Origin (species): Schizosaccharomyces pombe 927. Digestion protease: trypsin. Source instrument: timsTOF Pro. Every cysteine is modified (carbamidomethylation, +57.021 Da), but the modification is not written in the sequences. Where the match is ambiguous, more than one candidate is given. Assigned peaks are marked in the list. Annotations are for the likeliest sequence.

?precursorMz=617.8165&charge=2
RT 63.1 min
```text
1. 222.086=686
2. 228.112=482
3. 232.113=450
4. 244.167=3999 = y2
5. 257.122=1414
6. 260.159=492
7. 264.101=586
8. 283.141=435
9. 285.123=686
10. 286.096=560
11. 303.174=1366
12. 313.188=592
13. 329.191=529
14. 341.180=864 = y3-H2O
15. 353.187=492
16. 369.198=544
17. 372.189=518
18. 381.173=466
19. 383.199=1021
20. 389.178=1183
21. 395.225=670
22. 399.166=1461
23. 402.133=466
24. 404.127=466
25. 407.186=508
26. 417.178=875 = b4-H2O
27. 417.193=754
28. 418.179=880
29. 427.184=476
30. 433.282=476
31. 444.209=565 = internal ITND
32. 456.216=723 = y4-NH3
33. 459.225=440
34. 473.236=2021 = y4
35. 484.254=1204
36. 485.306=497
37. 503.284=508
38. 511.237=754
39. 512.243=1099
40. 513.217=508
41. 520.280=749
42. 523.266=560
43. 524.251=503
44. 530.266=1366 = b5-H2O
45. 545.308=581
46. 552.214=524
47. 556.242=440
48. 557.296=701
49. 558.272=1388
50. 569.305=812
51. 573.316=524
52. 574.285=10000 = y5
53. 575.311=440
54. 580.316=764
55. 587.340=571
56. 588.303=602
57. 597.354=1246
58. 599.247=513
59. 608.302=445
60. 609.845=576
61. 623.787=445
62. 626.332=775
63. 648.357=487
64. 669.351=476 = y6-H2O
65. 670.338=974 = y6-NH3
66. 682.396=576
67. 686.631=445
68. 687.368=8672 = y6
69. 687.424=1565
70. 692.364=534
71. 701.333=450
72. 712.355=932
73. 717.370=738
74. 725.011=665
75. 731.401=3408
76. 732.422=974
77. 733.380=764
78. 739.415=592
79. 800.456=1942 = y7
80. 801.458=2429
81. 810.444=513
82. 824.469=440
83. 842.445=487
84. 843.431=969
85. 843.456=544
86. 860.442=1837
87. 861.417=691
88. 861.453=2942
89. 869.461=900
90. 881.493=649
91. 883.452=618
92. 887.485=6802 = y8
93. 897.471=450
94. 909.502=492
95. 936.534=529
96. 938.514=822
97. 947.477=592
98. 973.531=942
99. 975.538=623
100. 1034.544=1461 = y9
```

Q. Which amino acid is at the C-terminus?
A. Lysine, K.

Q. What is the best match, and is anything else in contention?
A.
#1 EAFSLITNDPK - confident

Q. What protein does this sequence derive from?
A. Succinate--CoA ligase [ADP-forming] subunit beta, mitochondrial (SPCC1620.08, O94415), residues 329 to 339.

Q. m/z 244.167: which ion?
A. m/z 244.167 = y2; the last 2 residues (PK), charge 1+.

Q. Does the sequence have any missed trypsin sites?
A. No missed sites.

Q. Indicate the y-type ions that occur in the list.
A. y2, y4, y5, y6, y7, y8 and y9.